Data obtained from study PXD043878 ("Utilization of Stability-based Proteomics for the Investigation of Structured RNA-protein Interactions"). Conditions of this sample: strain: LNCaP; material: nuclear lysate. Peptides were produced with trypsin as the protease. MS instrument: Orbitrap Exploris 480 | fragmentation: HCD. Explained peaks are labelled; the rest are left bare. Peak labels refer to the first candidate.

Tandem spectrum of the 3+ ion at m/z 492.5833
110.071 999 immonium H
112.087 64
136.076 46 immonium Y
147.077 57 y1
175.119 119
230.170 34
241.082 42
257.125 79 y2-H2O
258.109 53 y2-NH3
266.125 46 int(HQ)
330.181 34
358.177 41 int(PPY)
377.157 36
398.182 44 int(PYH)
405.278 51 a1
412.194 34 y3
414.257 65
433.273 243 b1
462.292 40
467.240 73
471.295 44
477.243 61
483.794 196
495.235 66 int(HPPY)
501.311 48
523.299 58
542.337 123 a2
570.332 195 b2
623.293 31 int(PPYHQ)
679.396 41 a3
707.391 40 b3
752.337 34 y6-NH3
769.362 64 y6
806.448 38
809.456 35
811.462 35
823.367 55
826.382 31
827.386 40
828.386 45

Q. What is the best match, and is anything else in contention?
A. (+304.21)-QHHPPYHQQ
Est. probability: 98%
Close rivals: none

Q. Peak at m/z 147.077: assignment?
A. The ion at m/z 147.077 is y1, corresponding to the last residue (Q), charge 1+.